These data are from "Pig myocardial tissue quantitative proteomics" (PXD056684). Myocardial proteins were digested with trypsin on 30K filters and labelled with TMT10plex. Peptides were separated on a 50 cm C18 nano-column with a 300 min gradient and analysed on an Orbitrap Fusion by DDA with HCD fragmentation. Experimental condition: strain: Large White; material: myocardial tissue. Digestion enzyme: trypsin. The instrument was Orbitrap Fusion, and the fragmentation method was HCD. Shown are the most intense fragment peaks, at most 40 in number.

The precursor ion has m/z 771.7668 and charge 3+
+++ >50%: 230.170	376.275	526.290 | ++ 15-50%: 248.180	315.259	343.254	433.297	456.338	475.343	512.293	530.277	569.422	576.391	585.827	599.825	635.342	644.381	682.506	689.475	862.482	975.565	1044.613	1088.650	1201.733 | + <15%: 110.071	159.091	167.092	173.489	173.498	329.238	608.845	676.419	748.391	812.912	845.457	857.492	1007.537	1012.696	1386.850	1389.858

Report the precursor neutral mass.
2312.279 Da, obtained as 3 × (m/z − 1.00728).

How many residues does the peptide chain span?
Peptide length = 16 residues.

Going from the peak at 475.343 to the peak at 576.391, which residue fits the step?
The interval measures 101.048 and matches threonine (T), residue mass 101.048.

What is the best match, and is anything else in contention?
[+229.1629]-VSLDVNH[+57.0215]FAPEELTVK[+229.1629]
P(correct): 90%
Could also be: n/a

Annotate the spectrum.
376.28 is y1; 475.34 is y2; 576.39 is y3; 689.48 is y4; 1044.61 is y7; 329.24 is b1; 644.38 is b4; 857.49 is b6; 526.29 is b7²⁺; 599.83 is b8²⁺; 635.34 is b9²⁺; 748.39 is b11²⁺; 812.91 is b12²⁺; 110.07 is imm(H); 230.17 is cleaved tag

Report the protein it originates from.
Heat shock protein beta-1 (HSPB1, Q5S1U1), residues 99 to 114; the same sequence is also encoded elsewhere (other genes: 12).

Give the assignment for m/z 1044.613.
At m/z 1044.613: y7, corresponding to the last 7 residues (PEELTVK), charge 1+.

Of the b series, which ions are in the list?
b1, b4, b6, b7, b8, b9, b11 and b12.